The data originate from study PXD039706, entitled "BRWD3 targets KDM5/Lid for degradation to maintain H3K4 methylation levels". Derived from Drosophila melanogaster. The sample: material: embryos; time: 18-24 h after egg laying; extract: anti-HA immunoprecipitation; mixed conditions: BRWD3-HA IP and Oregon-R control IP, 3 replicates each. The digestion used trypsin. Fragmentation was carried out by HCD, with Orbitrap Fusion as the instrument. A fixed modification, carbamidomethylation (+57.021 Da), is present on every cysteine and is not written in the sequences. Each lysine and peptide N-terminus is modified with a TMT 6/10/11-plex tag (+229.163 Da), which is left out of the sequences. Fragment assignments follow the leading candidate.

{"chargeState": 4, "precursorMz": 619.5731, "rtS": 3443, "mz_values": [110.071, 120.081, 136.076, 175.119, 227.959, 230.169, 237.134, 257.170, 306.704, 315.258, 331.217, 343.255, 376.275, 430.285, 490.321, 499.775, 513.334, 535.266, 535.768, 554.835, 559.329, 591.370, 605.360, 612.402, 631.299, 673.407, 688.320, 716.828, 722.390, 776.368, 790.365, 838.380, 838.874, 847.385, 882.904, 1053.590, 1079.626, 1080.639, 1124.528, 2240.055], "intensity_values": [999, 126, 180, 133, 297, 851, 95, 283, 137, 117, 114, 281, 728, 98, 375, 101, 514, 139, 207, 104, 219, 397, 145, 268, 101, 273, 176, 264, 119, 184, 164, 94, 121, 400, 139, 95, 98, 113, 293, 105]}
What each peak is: 110.071 is imm. H, 230.169 is whole tag, 376.275 is y1, 513.334 is y2, 847.385 is b13²⁺, 1124.528 is b8, 257.170 is y2²⁺, 612.402 is y3, 716.828 is b11²⁺, 559.329 is b3, 136.076 is imm. Y, 688.320 is b10²⁺, 790.365 is b12²⁺, 882.904 is b14²⁺, 306.704 is y3²⁺, 120.081 is imm. F, 838.874 is b13-NH3²⁺, 722.390 is b4, 331.217 is b1, 631.299 is b9²⁺, 430.285 is b2, 237.134 is internal-VH, 838.380 is b13-H2O²⁺
Top candidate: TVEYTADDHNGFNAVVHK [0.99]
Chemical formula: C104[13C]8H169N27[15N]2O34; Calculated mass: 2474.2596 Da; Precursor error: +1.5 ppm; Explained intensity: 67%; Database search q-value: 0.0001; Protein: Cuticular protein 62Bc, isoform A (Cpr62Bc, Q9W077); Species: Drosophila melanogaster